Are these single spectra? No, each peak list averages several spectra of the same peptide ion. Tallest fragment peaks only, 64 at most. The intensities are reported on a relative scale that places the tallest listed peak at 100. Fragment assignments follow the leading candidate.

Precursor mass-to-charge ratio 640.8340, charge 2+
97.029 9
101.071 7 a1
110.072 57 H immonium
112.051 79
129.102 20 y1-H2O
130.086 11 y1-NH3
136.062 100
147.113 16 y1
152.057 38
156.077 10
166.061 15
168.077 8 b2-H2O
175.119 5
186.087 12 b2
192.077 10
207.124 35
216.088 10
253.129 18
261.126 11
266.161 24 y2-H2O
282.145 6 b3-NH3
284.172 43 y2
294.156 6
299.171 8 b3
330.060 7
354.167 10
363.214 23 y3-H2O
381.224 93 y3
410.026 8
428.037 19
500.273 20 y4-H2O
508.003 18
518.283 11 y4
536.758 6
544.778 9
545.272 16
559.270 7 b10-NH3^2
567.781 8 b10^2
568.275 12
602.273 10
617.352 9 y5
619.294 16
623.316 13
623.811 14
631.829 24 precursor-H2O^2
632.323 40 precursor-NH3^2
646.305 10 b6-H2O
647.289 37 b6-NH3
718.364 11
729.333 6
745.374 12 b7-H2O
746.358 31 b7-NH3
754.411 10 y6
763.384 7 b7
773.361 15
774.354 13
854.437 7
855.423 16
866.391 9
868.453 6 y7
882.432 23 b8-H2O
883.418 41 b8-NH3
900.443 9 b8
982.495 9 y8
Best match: QGLNNHVHPHK
Match confidence: 99%
Theoretical neutral mass: 1279.6534 Da; Protein: Tyrosine recombinase XerC (xerC, P0A8P6); Organism: Escherichia coli; Order taken from the database: Q1-G2

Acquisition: Material from Escherichia coli was analysed. Which fragmentation method? HCD.